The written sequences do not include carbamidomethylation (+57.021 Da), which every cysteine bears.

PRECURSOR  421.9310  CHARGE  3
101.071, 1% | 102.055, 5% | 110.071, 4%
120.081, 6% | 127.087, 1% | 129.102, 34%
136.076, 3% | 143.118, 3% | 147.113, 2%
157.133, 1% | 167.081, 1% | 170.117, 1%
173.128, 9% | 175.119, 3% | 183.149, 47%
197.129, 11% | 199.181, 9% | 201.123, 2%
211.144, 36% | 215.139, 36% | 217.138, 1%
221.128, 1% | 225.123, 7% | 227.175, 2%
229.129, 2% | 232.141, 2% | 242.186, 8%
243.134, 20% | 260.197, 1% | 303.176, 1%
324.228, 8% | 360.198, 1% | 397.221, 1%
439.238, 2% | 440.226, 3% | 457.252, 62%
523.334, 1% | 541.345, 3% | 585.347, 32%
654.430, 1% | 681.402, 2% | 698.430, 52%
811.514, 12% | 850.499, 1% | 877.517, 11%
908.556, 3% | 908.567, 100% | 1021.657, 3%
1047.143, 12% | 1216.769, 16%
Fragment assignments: [(175.119, "y1 +R"), (232.141, "y2 +G"), (360.198, "y3 +Q"), (457.252, "y4 +P"), (229.129, "y4^2+"), (585.347, "y5 +K"), (698.430, "y6 +I"), (811.514, "y7 +I"), (908.567, "y8 +P"), (1021.657, "y9 +L"), (243.134, "b2 +EL"), (439.238, "y4-H2O"), (440.226, "y4-NH3"), (681.402, "y6-NH3"), (225.123, "b2-H2O"), (102.055, "a1"), (215.139, "a2"), (183.149, "int. LP-CO"), (199.181, "int. LL-CO"), (211.144, "int. LP"), (227.175, "int. LL"), (242.186, "int. IK"), (324.228, "int. LLP"), (101.071, "immonium Q")]
Interpretation: ELLPIIKPQGR
Estimated confidence: confident
Modified residues: none
Mass error: +0.1 ppm
Intensity explained: 78%
Backbone bonds with an ion: 9 of 10
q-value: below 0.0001
Precursor neutral mass: 1262.771 Da
Order not fixed by the main ion series: E1-L2

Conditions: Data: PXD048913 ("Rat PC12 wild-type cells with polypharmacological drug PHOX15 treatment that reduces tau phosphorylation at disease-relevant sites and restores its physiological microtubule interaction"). Organism(s): Rattus norvegicus. The proteins underwent trypsin digestion. Source instrument: Q Exactive.